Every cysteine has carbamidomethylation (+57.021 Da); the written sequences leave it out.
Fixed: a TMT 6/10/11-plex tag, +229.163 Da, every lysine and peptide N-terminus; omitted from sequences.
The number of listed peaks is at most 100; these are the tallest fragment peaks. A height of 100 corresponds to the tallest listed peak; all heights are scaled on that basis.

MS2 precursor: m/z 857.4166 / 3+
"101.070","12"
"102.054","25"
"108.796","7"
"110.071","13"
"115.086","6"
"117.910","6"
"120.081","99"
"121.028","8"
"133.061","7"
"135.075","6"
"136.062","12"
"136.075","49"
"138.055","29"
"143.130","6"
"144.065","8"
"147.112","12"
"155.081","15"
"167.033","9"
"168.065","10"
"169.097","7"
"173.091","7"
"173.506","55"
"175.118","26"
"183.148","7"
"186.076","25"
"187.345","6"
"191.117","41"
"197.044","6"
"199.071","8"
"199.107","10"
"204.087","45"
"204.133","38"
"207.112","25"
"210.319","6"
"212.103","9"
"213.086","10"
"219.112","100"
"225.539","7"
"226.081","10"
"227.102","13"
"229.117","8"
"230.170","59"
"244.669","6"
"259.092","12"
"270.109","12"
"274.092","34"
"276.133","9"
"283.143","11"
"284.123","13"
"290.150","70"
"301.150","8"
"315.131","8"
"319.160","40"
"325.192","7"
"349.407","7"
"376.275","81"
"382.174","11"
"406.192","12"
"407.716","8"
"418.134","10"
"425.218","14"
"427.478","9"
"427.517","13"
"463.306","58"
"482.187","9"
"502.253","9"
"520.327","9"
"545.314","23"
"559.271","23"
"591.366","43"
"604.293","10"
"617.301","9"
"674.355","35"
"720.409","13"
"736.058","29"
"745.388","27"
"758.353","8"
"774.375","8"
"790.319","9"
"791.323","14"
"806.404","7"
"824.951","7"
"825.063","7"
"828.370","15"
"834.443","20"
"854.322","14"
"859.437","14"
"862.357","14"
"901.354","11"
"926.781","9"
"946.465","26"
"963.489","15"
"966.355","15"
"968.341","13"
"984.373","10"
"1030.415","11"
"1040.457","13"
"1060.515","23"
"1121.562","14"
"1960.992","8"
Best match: ISDEANSNFNQGTENEQSK 0.99
Modified residues: only the fixed ones; Elemental formula: C100[13C]8H170N28[15N]2O42; Mass error: -0.7 ppm; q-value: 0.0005; Protein match: Protein ITPRID2 (ITPRID2, P28290); Position in protein: 379-397; Measured neutral mass: 2569.228 Da; Order not shown by the fragments: I1-D3, F9-Q11, G12-T13
Assignments:
101.070	imm. Q
102.054	imm. E
120.081	imm. F
230.170	cleaved tag
315.131	internal EAN
376.275	y(1)
463.306	y(2)
545.314	b(3)
591.366	y(3)
674.355	b(4)
720.409	y(4)
745.388	b(5)
834.443	y(5)
859.437	b(6)
946.465	b(7)
963.489	y(6)
1060.515	b(8)
1121.562	y(8)

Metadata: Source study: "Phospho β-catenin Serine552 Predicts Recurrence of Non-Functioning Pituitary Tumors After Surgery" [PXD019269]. The sample was prepared from Homo sapiens. Sample details: material: pituitary tumour tissue; clinical group: non-functioning pituitary tumour; extract: TiO2 phosphopeptide enrichment; tmt channels: non-invasive/non-recurrent (126), invasive (127, 129), recurrent (130); fraction: bRPLC fraction 12. The digesting enzyme was trypsin. The peptide ions were fragmented by HCD; the mass spectrometer was LTQ Orbitrap.